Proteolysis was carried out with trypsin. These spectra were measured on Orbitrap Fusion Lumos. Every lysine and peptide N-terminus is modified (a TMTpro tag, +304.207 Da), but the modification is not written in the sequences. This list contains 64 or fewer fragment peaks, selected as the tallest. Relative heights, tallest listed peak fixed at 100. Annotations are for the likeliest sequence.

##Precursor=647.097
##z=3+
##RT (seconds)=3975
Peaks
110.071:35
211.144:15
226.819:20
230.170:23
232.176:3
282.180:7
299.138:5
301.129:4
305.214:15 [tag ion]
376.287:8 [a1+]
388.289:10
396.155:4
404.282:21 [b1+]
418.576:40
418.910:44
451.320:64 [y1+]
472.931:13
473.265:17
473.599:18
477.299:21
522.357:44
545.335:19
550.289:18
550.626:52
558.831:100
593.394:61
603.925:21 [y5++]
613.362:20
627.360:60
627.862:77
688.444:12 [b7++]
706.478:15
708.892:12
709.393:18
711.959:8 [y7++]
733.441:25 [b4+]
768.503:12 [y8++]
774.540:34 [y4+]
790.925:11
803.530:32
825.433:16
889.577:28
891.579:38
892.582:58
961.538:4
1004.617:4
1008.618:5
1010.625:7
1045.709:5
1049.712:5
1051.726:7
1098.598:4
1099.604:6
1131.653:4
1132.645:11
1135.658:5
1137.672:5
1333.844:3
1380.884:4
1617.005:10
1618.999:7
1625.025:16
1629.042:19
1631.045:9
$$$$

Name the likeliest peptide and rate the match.
VITDKPIIK - very high, 99%

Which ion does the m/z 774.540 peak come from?
That peak, m/z 774.540, is y4+: the last 4 residues (PIIK), charge 1+.

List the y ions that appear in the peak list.
y1, y4, y5, y7 and y8.